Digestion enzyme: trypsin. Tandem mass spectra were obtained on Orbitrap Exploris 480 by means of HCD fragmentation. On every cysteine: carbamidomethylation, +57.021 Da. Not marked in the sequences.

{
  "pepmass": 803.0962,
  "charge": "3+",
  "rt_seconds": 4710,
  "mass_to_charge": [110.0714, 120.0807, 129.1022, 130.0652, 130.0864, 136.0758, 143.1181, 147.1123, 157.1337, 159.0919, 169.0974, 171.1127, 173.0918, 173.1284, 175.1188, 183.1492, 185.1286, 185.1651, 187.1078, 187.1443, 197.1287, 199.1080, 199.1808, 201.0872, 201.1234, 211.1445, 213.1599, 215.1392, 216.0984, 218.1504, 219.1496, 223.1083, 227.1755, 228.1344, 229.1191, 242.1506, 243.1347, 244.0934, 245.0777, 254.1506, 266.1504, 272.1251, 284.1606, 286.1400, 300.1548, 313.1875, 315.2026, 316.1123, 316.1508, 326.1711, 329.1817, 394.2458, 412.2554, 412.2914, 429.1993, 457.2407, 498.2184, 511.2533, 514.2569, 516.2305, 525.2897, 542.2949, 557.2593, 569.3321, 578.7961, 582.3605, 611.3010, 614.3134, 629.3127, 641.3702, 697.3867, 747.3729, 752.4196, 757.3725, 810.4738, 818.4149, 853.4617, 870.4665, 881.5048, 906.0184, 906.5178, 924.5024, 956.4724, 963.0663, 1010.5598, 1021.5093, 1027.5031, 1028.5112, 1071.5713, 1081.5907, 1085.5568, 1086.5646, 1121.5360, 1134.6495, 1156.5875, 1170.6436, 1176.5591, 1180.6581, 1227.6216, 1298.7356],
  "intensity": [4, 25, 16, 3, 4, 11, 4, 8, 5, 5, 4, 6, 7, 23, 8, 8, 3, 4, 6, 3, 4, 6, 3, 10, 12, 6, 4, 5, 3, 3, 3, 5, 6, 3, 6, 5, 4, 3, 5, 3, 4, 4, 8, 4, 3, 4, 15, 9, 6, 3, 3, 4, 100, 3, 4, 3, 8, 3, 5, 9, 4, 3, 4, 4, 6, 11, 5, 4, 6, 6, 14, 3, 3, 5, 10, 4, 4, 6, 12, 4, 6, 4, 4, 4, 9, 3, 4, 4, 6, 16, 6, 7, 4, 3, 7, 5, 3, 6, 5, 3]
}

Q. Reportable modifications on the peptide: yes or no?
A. No, there is none to report.

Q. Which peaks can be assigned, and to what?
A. y1 147.11, y2 218.15, y3 315.20, y4 412.26, y6 582.36, y7 697.39, y8 810.47, y9 881.50, y10 1010.56, y11 1081.59, y12 1180.66, b2 201.12, b3 316.15, b5 516.23, b6 629.31, b7 757.37, b8 870.47, b10 1085.56, b11 1156.59, b12 1227.62, y1-H2O 129.10, y1-NH3 130.09, y4-H2O 394.25, b5-H2O 498.22, b6-H2O 611.30, a2 173.13, internal AV-CO 143.12, internal AL-CO 157.13, internal PA 169.10, internal AV 171.11, internal EA-CO 173.09, internal LP-CO 183.15, internal AL 185.13, internal IT-CO 187.14, internal IT-H2O 197.13, internal EA 201.09, internal LP 211.14, internal IT 215.14, internal TN 216.10, internal ID 229.12, internal LQ 242.15, internal DE 245.08, internal PPA 266.15, internal AEA 272.13, internal LDG 286.14, internal VAE 300.15, internal ALQ 313.19, internal DEA 316.11, internal ITN 329.18, internal IDEA 429.20, internal QITN 457.24, b10 isotope 1086.56

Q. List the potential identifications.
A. SIDEALQITNAAVAEALDGLPPAK
Certainty: almost certain, 99%

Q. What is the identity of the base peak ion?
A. The peak at m/z 412.2554 comes from y4, that is, the last 4 residues (PPAK), charge 1+.

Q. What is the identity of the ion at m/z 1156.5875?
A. Assignment for m/z 1156.5875: b11, i.e. the first 11 residues (SIDEALQITNA), charge 1+.

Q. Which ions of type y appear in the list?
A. y1, y2, y3, y4, y6, y7, y8, y9, y10, y11 and y12.